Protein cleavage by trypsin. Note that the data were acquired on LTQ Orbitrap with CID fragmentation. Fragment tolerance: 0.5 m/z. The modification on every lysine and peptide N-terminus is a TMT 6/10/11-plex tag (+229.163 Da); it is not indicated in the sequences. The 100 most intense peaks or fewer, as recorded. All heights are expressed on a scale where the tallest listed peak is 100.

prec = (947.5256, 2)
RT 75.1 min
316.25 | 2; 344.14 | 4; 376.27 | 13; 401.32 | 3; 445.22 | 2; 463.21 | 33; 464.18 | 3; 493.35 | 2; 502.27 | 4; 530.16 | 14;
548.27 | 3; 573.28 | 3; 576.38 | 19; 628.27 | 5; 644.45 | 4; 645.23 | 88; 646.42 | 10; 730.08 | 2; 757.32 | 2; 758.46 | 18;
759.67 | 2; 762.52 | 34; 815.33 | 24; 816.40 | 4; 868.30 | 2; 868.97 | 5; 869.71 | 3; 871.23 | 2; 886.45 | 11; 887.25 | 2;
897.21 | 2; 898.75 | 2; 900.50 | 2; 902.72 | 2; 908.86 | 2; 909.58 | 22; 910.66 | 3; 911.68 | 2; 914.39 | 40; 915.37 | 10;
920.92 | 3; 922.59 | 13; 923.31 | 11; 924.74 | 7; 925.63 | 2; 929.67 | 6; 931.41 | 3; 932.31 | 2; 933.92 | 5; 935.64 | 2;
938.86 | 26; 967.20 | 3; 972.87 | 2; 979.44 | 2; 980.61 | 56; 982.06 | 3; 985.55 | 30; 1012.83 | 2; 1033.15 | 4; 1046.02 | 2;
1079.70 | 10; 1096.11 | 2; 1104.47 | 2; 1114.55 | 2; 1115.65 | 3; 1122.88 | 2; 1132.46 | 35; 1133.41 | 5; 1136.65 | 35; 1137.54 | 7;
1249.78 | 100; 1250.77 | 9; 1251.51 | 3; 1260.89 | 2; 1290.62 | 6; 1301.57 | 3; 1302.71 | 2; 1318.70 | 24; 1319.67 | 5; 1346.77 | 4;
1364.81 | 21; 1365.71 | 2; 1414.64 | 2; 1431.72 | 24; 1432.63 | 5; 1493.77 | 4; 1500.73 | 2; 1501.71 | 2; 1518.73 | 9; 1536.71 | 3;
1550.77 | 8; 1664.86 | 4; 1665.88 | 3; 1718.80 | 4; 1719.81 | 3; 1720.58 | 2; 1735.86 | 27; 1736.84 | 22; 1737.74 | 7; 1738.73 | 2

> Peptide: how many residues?
13 residues in total.

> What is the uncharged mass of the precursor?
By the relation M = (m/z − 1.00728) × 2, M is 1893.037 Da.

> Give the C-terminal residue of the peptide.
Lysine [K].

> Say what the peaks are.
316.25 is a1, 344.14 is b1, 376.27 is y1, 401.32 is b2, 445.22 is y2-H2O, 463.21 is y2, 464.18 is y2 iso1, 502.27 is a3, 530.16 is b3, 576.38 is y3, 628.27 is b4-NH3, 645.23 is b4, 646.42 is b4 iso1, 758.46 is b5, 762.52 is y4, 815.33 is b6, 816.40 is b6 iso1, 886.45 is a7, 909.58 is y5, 910.66 is y5 iso1, 914.39 is b7, 915.37 is b7 iso1, 980.61 is y6, 985.55 is b8, 1079.70 is y7, 1114.55 is b9-H2O, 1115.65 is b9-NH3, 1132.46 is b9, 1133.41 is b9 iso1, 1136.65 is y8, 1137.54 is y8 iso1, 1249.78 is y9, 1250.77 is y9 iso1, 1290.62 is a10, 1301.57 is b10-NH3, 1302.71 is b10-NH3 iso1, 1318.70 is b10, 1319.67 is b10 iso1, 1346.77 is y10-H2O, 1364.81 is y10, 1365.71 is y10 iso1, 1414.64 is b11-NH3, 1431.72 is b11, 1432.63 is b11 iso1, 1493.77 is y11, 1500.73 is b12-H2O, 1501.71 is b12-NH3, 1518.73 is b12, 1550.77 is y12

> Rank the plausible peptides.
NGEDLGVAFWISK
P(correct): 0.99
Runners-up: nothing close

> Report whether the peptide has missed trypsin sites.
No missed sites.